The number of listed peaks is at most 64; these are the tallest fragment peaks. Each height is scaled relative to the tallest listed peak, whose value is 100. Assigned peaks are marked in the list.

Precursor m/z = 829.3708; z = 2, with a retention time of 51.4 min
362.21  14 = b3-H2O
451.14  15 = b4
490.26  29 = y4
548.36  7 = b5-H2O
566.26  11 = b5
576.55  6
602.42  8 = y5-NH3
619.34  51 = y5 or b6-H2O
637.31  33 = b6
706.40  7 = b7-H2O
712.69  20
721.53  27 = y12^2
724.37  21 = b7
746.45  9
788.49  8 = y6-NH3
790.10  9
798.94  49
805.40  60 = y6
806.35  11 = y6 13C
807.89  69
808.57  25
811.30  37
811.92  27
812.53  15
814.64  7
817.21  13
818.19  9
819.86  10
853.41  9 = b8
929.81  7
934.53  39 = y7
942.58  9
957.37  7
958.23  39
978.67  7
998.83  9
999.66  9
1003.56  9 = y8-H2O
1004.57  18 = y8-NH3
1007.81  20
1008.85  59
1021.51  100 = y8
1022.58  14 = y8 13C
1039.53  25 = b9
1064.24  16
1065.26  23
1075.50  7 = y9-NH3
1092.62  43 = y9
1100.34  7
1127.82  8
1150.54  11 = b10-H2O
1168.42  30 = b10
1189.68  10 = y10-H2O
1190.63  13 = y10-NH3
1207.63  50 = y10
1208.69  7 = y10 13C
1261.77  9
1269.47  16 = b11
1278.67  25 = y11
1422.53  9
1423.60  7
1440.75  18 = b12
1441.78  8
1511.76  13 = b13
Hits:
  DTYADASEWETK(+43.01)AK: probable, 90%
PTMs: carbamylation on K12; Calculated mass: 1656.7267 Da; Precursor mass error: +0.2 ppm; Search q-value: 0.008; Order not fixed by the main ion series: D1-T2

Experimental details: Recorded for this sample: medium: YCFA medium. The digestion used trypsin. MS2 fragmentation method: CID. Low-resolution MS/MS; allow 0.5 m/z on fragment masses.